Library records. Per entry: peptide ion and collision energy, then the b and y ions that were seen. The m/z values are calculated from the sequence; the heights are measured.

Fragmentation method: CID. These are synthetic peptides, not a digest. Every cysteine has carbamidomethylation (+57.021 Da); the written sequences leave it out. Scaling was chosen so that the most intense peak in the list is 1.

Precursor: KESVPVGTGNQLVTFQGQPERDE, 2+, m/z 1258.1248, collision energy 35
419.188:0.070 <y_3> | 444.245:0.080 <b_4> | 548.231:0.010 <y_4> | 640.366:0.080 <b_6> | 645.284:0.520 <y_5> | 653.307:0.020 <y_11++> | 655.359:0.010 <b_13++> | 697.388:0.020 <b_7> | 773.342:0.030 <y_6> | 798.436:0.040 <b_8> |
830.364:0.380 <y_7> | 830.900:0.150 <y_14++> | 855.457:0.020 <b_9> | 938.445:0.040 <y_17++> | 958.422:0.250 <y_8> | 969.500:0.050 <b_10> | 1036.506:0.720 <y_19++> | 1086.040:0.110 <y_20++> | 1097.559:0.060 <b_11> | 1105.491:0.340 <y_9> |
1127.085:0.120 <b_21++> | 1129.556:0.050 <y_21++> | 1184.598:0.810 <b_22++> | 1194.077:0.140 <y_22++> | 1206.539:1.000 <y_10> | 1210.643:0.110 <b_12> | 1305.607:0.330 <y_11> | 1309.711:0.240 <b_13> | 1410.759:0.090 <b_14> | 1418.691:0.210 <y_12> |
1546.750:0.080 <y_13> | 1557.827:0.070 <b_15> | 1660.792:0.070 <y_14> | 1685.886:0.100 <b_16> | 1717.814:0.200 <y_15> | 1742.907:0.030 <b_17> | 1818.862:0.080 <y_16> | 1870.966:0.130 <b_18> | 1875.883:0.290 <y_17> | 1974.952:0.040 <y_18>

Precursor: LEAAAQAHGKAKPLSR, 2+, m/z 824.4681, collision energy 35
243.134:0.010 <b_2> | 262.151:0.030 <y_2> | 314.171:0.040 <b_3> | 385.208:0.070 <b_4> | 396.704:0.030 <b_8++> | 425.214:0.040 <b_9++> | 428.772:0.070 <y_8++> | 456.245:0.050 <b_5> | 472.288:0.980 <y_4> | 497.301:0.130 <y_9++> |
524.780:0.050 <b_11++> | 532.820:0.050 <y_10++> | 584.304:0.110 <b_6> | 588.828:0.050 <b_12++> | 596.849:0.120 <y_11++> | 600.383:0.470 <y_5> | 632.368:0.200 <y_12++> | 637.354:0.040 <b_13++> | 655.341:0.090 <b_7> | 667.886:0.170 <y_13++> |
671.420:0.440 <y_6> | 693.896:0.050 <b_14++> | 703.405:0.730 <y_14++> | 737.412:0.040 <b_15++> | 767.926:0.070 <y_15++> | 792.400:0.980 <b_8> | 799.515:0.360 <y_7> | 849.421:0.180 <b_9> | 856.536:0.990 <y_8> | 977.516:0.270 <b_10> |
993.595:1.000 <y_9> | 1048.553:0.130 <b_11> | 1064.632:0.610 <y_10> | 1176.648:0.800 <b_12> | 1192.691:0.230 <y_11> | 1263.728:0.190 <y_12> | 1334.765:0.010 <y_13> | 1386.785:0.050 <b_14> | 1473.817:0.030 <b_15>

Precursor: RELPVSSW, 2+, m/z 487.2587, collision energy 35
205.097:0.528 <y_1> | 286.151:0.014 <b_2> | 292.129:0.306 <y_2> | 298.182:0.014 <b_5++> | 379.161:0.292 <y_3> | 385.214:0.083 <b_7++> | 399.235:0.306 <b_3> | 478.230:0.778 <y_4> | 575.282:0.278 <y_5> | 595.356:0.528 <b_5> |
682.388:0.403 <b_6> | 688.366:0.028 <y_6> | 769.420:1.000 <b_7>

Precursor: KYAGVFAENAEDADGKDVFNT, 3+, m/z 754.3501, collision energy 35
234.108:0.020 <y_2> | 363.203:0.080 <b_3> | 381.177:0.030 <y_3> | 490.745:0.010 <b_9++> | 519.293:0.090 <b_5> | 526.264:0.030 <b_10++> | 541.243:0.010 <y_10++> | 590.785:0.060 <b_11++> | 595.272:0.020 <y_5> | 648.299:0.090 <b_12++> |
666.361:0.040 <b_6> | 683.817:0.090 <b_13++> | 723.367:0.040 <y_6> | 737.398:0.070 <b_7> | 741.331:0.140 <b_14++> | 762.826:0.030 <y_14++> | 769.842:0.020 <b_15++> | 780.389:0.050 <y_7> | 833.889:0.090 <b_16++> | 866.441:0.040 <b_8> |
871.879:0.020 <y_16++> | 891.402:0.090 <b_17++> | 895.416:0.050 <y_8> | 940.937:0.800 <b_18++> | 966.453:0.020 <y_9> | 980.484:0.020 <b_9> | 1014.471:1.000 <b_19++> | 1051.521:0.040 <b_10> | 1071.492:0.230 <b_20++> | 1081.480:0.030 <y_10> |
1180.563:0.040 <b_11> | 1295.590:0.020 <b_12>

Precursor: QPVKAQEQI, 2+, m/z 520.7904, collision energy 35
260.160:0.400 <y_2> | 389.203:0.800 <y_3> | 391.214:0.200 <b_7++> | 455.243:0.400 <b_8++> | 588.299:0.400 <y_5> | 716.394:1.000 <y_6>

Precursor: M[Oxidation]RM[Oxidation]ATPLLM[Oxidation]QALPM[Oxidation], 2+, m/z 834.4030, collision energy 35
263.106:0.320 <y_2> | 376.190:0.060 <y_3> | 447.227:0.020 <y_4> | 473.746:0.030 <b_8++> | 522.216:0.040 <b_4> | 575.286:0.050 <y_5> | 611.293:0.010 <b_10++> | 623.264:0.240 <b_5> | 646.812:0.210 <b_11++> | 703.354:0.380 <b_12++> |
720.317:0.050 <b_6> | 722.321:0.080 <y_6> | 751.880:0.070 <b_13++> | 760.885:0.170 <y_13++> | 946.485:0.120 <b_8> | 948.489:0.020 <y_8> | 1045.542:0.250 <y_9> | 1093.520:0.080 <b_9> | 1146.590:0.030 <y_10> | 1221.579:0.040 <b_10> |
1292.616:0.100 <b_11> | 1405.700:1.000 <b_12>

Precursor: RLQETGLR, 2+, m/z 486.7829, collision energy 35
175.119:0.320 <y_1> | 270.192:0.100 <b_2> | 288.203:0.030 <y_2> | 314.674:0.010 <b_5++> | 343.185:0.040 <b_6++> | 345.224:0.060 <y_3> | 398.251:0.140 <b_3> | 399.727:0.040 <b_7++> | 408.732:0.030 <y_7++> | 446.272:1.000 <y_4> |
527.294:0.790 <b_4> | 575.315:0.110 <y_5> | 628.341:0.130 <b_5> | 685.363:0.350 <b_6> | 703.373:0.300 <y_6> | 798.447:0.620 <b_7> | 816.457:0.340 <y_7>

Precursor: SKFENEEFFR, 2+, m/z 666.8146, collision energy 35
216.134:0.110 <b_2> | 322.187:0.050 <y_2> | 363.203:0.100 <b_3> | 364.174:0.020 <y_5++> | 469.256:0.140 <y_3> | 492.245:0.090 <b_4> | 559.251:0.030 <y_8++> | 598.298:0.180 <y_4> | 606.288:0.040 <b_5> | 623.299:0.090 <y_9++> |
727.341:0.140 <y_5> | 735.331:0.030 <b_6> | 841.384:0.400 <y_6> | 864.373:0.050 <b_7> | 970.427:0.430 <y_7> | 1011.442:0.030 <b_8> | 1117.495:1.000 <y_8> | 1158.510:0.050 <b_9>

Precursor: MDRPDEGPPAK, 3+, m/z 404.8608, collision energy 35
206.631:0.020 <y_4++> | 235.142:0.030 <y_5++> | 247.075:0.020 <b_2> | 299.663:0.010 <y_6++> | 308.131:0.030 <b_5++> | 315.203:0.030 <y_3> | 372.653:0.050 <b_6++> | 412.255:0.040 <y_4> | 469.277:0.060 <y_5> | 483.754:0.180 <y_9++> |
498.216:0.020 <b_9++> | 533.735:0.020 <b_10++> | 541.267:1.000 <y_10++> | 598.320:0.020 <y_6> | 615.255:0.010 <b_5> | 801.320:0.010 <b_7>